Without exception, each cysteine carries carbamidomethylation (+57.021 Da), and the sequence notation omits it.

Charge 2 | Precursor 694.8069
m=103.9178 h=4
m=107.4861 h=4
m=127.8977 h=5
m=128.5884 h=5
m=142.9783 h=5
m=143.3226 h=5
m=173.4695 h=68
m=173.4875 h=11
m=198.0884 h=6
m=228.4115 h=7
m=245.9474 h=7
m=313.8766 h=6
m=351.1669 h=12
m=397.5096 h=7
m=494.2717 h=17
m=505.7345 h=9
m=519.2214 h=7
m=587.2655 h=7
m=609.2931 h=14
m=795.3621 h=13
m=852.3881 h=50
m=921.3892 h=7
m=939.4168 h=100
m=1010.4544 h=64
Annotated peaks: y4 = 494.2717, y5 +D = 609.2931, y7 +GE = 795.3621, y8 +G = 852.3881, y9 +S = 939.4168, y10 +A = 1010.4544, y10++ = 505.7345, y11++ +Y = 587.2655, b3-H2O = 198.0884, b6-H2O = 519.2214
Best candidate: GTGYASGGEDGYVR [confident, 99%]
Modifications: none
Bonds covered: 7 of 13
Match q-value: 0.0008
Measured neutral mass: 1387.599 Da
Residues whose order the peaks leave open: G1-G3, G8-E9, G11-R14

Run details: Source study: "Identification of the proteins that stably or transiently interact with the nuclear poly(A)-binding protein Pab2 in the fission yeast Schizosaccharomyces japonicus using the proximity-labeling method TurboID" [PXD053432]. Organism: Schizosaccharomyces japonicus. Recorded for this sample: material: vegetative cells; genotype: parental strain (untagged); treatment: no bait (parental control); extract: streptavidin enrichment of biotinylated proteins. Peptides were generated by digestion with trypsin. Tandem mass spectra were obtained on Orbitrap Fusion by means of HCD fragmentation.